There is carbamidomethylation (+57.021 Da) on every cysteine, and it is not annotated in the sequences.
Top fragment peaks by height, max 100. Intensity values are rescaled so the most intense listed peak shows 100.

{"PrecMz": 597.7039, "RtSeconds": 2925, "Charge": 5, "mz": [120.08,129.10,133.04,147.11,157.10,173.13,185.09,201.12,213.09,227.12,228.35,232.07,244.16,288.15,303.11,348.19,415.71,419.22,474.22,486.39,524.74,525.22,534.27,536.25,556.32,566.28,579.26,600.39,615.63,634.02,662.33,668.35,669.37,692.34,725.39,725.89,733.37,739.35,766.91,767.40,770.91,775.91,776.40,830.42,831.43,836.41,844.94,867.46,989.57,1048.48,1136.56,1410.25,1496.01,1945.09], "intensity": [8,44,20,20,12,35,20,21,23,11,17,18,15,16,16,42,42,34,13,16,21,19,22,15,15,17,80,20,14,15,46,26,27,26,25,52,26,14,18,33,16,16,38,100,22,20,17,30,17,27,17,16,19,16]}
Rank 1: LKTNHIGHTGYLNTVTVSPDGSLCASGGK (0.90)
Modified residues: only the fixed ones
Molecular formula: C127H206N38O43S
Calculated mass: 2983.4822 Da
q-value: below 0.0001
From protein: Small ribosomal subunit protein RACK1 (Rack1, P68040)
Precursor neutral mass: 2983.483 Da
Fragment assignments:
579.26: y6
129.10: y1-H2O
348.19: y4
419.22: y5
767.40: b14-NH3^2
867.46: b16-NH3^2
1048.48: y11
692.34: y7
668.35: b12^2
725.39: b13^2
524.74: y11^2
147.11: y1
836.41: y9
133.04: imm(C(cam))
766.91: b14-H2O^2
775.91: b14^2
288.15: internal TVS

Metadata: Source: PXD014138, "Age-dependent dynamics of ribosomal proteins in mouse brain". The sample is from Mus musculus. The study examines how ribosomal protein composition changes with age in mouse brain tissues (cerebellum, hippocampus, cortex) compared with liver. Monosomes and polysomes were isolated at juvenile, young adult and mature adult ages and their proteins quantified by LC-MS/MS. Only one run is present, which appears to be a spectral library acquisition. Conditions of this sample: strain: CD-1 IGS. Digest: trypsin. MS used: Orbitrap Fusion.